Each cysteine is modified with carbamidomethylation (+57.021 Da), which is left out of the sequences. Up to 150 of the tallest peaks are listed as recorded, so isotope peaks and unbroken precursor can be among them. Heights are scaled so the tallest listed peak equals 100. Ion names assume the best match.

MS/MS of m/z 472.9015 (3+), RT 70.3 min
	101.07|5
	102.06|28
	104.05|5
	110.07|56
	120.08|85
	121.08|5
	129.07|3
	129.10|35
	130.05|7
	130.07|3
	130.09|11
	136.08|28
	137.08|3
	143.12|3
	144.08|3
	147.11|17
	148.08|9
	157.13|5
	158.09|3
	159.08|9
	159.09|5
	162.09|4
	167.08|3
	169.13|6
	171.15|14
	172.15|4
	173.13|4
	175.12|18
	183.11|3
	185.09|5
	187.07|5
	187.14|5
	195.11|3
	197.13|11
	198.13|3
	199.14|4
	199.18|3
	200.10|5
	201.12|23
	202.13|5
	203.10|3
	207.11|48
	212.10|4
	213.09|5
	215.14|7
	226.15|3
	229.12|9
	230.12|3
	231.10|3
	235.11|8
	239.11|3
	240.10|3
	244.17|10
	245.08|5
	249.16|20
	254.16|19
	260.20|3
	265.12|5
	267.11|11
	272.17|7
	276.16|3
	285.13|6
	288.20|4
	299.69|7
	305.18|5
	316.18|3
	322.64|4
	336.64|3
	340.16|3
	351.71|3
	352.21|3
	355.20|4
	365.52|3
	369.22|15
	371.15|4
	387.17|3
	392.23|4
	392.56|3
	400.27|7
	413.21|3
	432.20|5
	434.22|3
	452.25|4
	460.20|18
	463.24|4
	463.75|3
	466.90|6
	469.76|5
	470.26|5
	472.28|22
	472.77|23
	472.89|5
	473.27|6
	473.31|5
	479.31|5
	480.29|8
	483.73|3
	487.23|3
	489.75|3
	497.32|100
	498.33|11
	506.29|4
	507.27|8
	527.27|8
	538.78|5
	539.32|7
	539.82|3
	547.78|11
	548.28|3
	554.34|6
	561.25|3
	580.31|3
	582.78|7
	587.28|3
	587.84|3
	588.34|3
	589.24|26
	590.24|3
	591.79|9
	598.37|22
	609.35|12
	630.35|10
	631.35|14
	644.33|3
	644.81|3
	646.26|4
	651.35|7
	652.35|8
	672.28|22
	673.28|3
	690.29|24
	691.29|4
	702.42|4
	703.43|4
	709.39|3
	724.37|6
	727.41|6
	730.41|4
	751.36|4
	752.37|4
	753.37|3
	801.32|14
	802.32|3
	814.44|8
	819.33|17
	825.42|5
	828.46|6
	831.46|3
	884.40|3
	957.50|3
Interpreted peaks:
147.11  y1+
244.17  y2+
400.27  y3+
497.32  y4+
249.16  y4++
598.37  y5+
299.69  y5++
727.41  y6+
828.46  y7+
957.50  y8+
547.78  y9++
365.52  y9+++
460.20  b3+
589.24  b4+
690.29  b5+
819.33  b6+
129.10  y1-H2O+
130.09  y1-NH3+
226.15  y2-H2O+
479.31  y4-H2O+
480.29  y4-NH3+
709.39  y6-H2O+
355.20  y6-H2O++
538.78  y9-H2O++
672.28  b5-H2O+
336.64  b5-H2O++
801.32  b6-H2O+
148.08  a1+
432.20  a3+
561.25  a4+
466.90  p-H2O+++
203.10  internal ET-CO
213.09  internal ET-H2O
231.10  internal ET
239.11  internal HE-CO
254.16  internal PR
267.11  internal HE
285.13  internal FH
102.06  imm E
110.07  imm H
120.08  imm F
121.08  imm F isotope
498.33  y4+ isotope
548.28  y9++ isotope
590.24  b4+ isotope
673.28  b5-H2O+ isotope
691.29  b5+ isotope
802.32  b6-H2O+ isotope
Suggested sequence: (+27.99)-FFHETETPRPK (high)
PTMs: formylation on the N-terminus; Molecular formula: C65H93N17O19; Error: -0.5 ppm; Share of listed intensity explained: 52%; From protein: NADH dehydrogenase [ubiquinone] 1 alpha subcomplex subunit 6 (Ndufa6, Q9CQZ5); Organism: Mus musculus; Order taken from the database: F1-F2

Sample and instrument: Biological source: Mus musculus. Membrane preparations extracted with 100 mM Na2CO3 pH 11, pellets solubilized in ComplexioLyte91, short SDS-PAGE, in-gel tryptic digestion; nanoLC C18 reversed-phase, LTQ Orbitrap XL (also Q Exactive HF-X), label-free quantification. Sample details: genotype: wild type; material: forebrain; extract: integral membrane fraction (carbonate-extracted); time: adult. Proteolysis was carried out with trypsin.